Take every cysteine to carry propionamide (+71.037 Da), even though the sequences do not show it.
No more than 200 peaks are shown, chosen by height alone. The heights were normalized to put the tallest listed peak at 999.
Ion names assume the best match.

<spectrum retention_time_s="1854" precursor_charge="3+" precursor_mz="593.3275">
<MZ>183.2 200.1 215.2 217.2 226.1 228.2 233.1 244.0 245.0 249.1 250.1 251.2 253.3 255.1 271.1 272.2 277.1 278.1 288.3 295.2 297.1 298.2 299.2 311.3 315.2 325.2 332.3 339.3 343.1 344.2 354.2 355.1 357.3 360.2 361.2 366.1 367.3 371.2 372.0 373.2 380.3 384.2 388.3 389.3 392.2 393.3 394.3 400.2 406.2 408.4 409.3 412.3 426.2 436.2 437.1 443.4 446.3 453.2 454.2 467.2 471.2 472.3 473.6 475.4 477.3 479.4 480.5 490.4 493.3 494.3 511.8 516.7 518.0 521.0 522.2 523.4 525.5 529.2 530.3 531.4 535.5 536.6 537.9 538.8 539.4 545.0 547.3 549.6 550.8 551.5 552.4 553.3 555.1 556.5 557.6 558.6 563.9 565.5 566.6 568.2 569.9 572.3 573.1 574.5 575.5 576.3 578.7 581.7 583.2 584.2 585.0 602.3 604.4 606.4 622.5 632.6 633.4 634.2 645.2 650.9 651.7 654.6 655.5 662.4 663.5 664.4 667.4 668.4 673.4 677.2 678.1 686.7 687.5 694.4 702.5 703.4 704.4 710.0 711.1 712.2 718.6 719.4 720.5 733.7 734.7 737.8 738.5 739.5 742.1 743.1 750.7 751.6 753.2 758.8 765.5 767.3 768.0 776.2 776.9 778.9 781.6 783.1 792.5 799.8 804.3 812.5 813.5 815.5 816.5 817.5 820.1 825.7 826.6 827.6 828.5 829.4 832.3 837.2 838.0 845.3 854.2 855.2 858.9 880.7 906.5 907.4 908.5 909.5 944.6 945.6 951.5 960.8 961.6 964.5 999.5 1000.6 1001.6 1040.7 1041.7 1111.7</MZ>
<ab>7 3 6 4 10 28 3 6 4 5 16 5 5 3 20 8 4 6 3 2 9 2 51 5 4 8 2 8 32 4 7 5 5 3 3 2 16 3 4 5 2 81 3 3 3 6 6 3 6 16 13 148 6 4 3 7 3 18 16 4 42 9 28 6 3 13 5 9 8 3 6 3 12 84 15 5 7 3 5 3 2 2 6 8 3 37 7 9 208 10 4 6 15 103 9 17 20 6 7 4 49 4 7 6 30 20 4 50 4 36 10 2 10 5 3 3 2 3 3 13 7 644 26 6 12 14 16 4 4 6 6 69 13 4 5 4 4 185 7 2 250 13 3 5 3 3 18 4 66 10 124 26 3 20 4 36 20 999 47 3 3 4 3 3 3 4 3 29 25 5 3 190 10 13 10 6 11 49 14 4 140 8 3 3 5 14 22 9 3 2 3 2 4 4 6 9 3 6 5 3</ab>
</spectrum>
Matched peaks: 815.5: y7, 521.0: y9^2+, 556.5: y10^2+, 654.6: y12^2+, 776.2: y14^2+, 825.7: y15^2+, 550.8: y15^3+, 854.2: y16^2+, 569.9: y16^3+, 228.2: b3, 343.1: b4, 471.2: b5, 718.6: y13^2+ or y6, 472.3: b5 13C
Putative peptide: AGVDQPVAPKPVETIEK (0.99)
Chemical formula: C79H132N20O26; Error: -0.8 ppm; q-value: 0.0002; Observed mass: 1776.961 Da

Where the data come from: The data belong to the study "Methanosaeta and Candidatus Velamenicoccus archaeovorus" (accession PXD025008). The sample: run type: fraction series; organism: Methanosaeta and Candidatus Velamenicoccus archaeovorus (enrichment culture); material: cells; medium: methanogenic medium with limonene as carbon source; extract: 10 000 S pellet (10kS cells); fraction: gel slice 02. Protease used: trypsin. Run on LTQ Orbitrap Velos, fragmented with CID. Fragment tolerance: 0.5 m/z.